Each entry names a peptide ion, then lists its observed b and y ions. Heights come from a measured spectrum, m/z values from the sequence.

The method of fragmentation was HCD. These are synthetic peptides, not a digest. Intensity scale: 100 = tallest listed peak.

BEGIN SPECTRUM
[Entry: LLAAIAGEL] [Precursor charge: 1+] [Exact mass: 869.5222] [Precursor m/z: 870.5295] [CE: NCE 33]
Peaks
	227.175 30 [b2]
	261.145 3 [y2]
	298.213 80 [b3]
	318.166 4 [y3]
	369.250 100 [b4]
	389.203 7 [y4]
	482.334 11 [b5]
	502.287 5 [y5]
	553.371 3 [b6]
	573.324 1 [y6]
	739.435 2 [b8]
END SPECTRUM

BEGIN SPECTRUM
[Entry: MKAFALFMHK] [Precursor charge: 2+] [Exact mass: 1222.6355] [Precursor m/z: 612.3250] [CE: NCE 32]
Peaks
	147.113 43 [y1]
	260.143 30 [b2]
	284.172 42 [y2]
	331.180 27 [b3]
	338.186 4 [y5^2]
	415.212 20 [y3]
	546.805 26 [y9^2]
	549.285 4 [b5]
	562.281 19 [y4]
	662.369 6 [b6]
	675.365 20 [y5]
	746.402 32 [y6]
	809.438 5 [b7]
	893.470 42 [y7]
	964.507 100 [y8]
	1077.537 7 [b9]
	1092.602 11 [y9]
END SPECTRUM

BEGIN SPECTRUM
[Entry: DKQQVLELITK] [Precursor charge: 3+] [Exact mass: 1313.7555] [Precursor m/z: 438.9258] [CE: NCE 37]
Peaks
	147.113 72 [y1]
	244.129 32 [b2]
	248.160 100 [y2]
	250.627 4 [b4^2]
	361.245 38 [y3]
	372.188 28 [b3]
	474.329 31 [y4]
	500.246 37 [b4]
	536.324 2 [y9^2]
	599.315 14 [b5]
	603.371 38 [y5]
	716.455 22 [y6]
	1071.641 17 [y9]
END SPECTRUM

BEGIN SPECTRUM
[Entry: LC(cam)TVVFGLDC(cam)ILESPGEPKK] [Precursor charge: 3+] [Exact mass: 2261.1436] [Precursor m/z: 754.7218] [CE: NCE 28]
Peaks
	147.113 6 [y1]
	274.122 7 [b2]
	371.708 3 [y7^2]
	372.261 36 [y3]
	375.170 38 [b3]
	474.238 18 [b4]
	492.772 5 [y9^2]
	549.314 2 [y10^2]
	558.325 2 [y5]
	573.307 10 [b5]
	629.329 4 [y11^2]
	655.377 31 [y6]
	686.842 7 [y12^2]
	720.375 4 [b6]
	742.409 33 [y7]
	771.895 34 [y14^2]
	777.396 4 [b7]
	845.429 79 [y15^2]
	871.452 24 [y8]
	890.480 3 [b8]
	894.964 100 [y16^2]
	944.498 49 [y17^2]
	984.536 28 [y9]
	1097.620 8 [y10]
	1257.651 9 [y11]
	1372.678 11 [y12]
	1542.783 7 [y14]
	1689.852 5 [y15]
END SPECTRUM

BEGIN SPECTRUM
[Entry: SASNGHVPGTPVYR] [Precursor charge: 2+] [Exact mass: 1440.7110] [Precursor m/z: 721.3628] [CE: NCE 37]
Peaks
	159.076 3 [b2]
	175.119 8 [y1]
	246.108 1 [b3]
	338.182 1 [y2]
	417.173 2 [b5]
	534.303 7 [y4]
	554.232 21 [b6]
	653.300 8 [b7]
	692.373 4 [y6]
	789.425 100 [y7]
	888.494 17 [y8]
	908.422 4 [b10]
	1025.553 3 [y9]
	1082.574 2 [y10]
	1196.617 1 [y11]
	1283.649 1 [y12]
END SPECTRUM

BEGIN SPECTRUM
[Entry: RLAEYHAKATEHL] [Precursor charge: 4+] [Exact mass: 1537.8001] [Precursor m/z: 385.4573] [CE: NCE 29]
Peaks
	132.102 30 [y1]
	171.118 1 [b3^2]
	235.640 1 [b4^2]
	250.129 3 [y4^2]
	269.161 35 [y2]
	270.192 50 [b2]
	285.648 2 [y5^2]
	302.831 15 [y8^3]
	341.230 70 [b3]
	347.526 5 [b9^3]
	349.695 4 [y6^2]
	357.186 20 [y9^3]
	381.209 27 [b10^3]
	385.214 17 [y7^2]
	385.701 87 [b6^2]
	398.203 12 [y3]
	421.219 12 [b7^2]
	423.879 1 [y11^3]
	424.223 2 [b11^3]
	453.743 49 [y8^2]
	461.574 3 [y12^3]
	469.909 30 [b12^3]
	470.272 100 [b4]
	485.267 11 [b8^2]
	499.251 20 [y4]
	520.785 7 [b9^2]
	535.275 13 [y9^2]
	570.288 22 [y5]
	571.309 7 [b10^2]
	599.796 5 [y10^2]
	633.336 36 [b5]
	635.831 7 [b11^2]
	698.383 9 [y6]
	769.420 11 [y7]
	770.394 9 [b6]
	841.432 5 [b7]
	906.479 1 [y8]
END SPECTRUM

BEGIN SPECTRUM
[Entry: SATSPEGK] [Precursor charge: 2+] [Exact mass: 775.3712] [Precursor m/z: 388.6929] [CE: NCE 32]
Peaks
	147.113 19 [y1]
	159.076 37 [b2]
	204.134 46 [y2]
	215.618 2 [y4^2]
	259.134 2 [y5^2]
	260.124 6 [b3]
	333.177 9 [y3]
	430.230 100 [y4]
	517.262 33 [y5]
	618.309 50 [y6]
	689.346 2 [y7]
END SPECTRUM